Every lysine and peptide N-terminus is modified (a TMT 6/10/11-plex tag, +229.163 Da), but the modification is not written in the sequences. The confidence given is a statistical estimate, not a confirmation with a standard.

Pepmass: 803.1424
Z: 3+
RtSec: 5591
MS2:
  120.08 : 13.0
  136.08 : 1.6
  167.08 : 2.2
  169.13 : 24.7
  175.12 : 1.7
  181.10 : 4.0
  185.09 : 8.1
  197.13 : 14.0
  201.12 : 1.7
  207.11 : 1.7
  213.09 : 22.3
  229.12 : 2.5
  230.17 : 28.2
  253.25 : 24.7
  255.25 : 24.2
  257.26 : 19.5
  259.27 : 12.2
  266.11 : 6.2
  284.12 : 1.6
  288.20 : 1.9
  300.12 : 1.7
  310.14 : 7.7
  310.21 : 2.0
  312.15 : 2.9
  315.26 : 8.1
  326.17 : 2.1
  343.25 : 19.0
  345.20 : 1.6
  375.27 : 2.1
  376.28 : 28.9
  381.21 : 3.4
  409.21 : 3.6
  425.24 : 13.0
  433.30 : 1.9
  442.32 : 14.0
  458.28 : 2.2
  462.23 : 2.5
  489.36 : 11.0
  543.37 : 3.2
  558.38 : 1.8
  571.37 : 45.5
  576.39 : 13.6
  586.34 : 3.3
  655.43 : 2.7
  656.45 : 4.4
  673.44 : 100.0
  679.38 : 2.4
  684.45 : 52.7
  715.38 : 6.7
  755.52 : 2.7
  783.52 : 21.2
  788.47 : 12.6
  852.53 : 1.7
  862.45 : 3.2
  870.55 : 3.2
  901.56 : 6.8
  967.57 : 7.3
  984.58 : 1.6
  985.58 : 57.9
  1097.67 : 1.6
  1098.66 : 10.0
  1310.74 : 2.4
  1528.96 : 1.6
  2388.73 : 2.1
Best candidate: IVELVSDLPDPVLDPSIK
Chance of being right: 0.99
Mods: only the fixed ones
Precursor error: +1.1 ppm
Bond coverage: 15 of 17
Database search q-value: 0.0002
Taxon: Pisum sativum
Observed mass: 2406.405 Da
Order taken from the database: P9-D10, P11-V12
Annotation:
- 167.08: int. PS-H2O
- 169.13: int. PV-CO
- 185.09: int. PS
- 197.13: int. PV
- 201.12: int. SI
- 213.09: int. PD
- 229.12: int. VE
- 230.17: whole tag
- 300.12: int. DPS
- 310.14: int. PDP
- 310.21: int. PVL
- 312.15: int. DPV
- 315.26: a1
- 326.17: int. DLP
- 343.25: b1
- 376.28: y1
- 409.21: int. PDPV
- 425.24: int. DPVL
- 442.32: b2
- 489.36: y2
- 543.37: a3
- 558.38: y3-H2O
- 571.37: b3
- 576.39: y3
- 655.43: y4-H2O
- 656.45: a4
- 673.44: y4
- 684.45: b4
- 755.52: a5
- 783.52: b5
- 788.47: y5
- 852.53: b6-H2O
- 870.55: b6
- 901.56: y6
- 967.57: b7-H2O
- 985.58: b7
- 1097.67: y8
- 1098.66: b8
- 1310.74: b10

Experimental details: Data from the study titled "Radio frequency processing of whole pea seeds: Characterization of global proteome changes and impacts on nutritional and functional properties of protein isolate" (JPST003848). The sample derives from Lathyrus oleraceus subsp. oleraceus. Experimental condition: material: seed protein isolate. The protein sample was treated with trypsin for digestion. Data acquired on Q Exactive.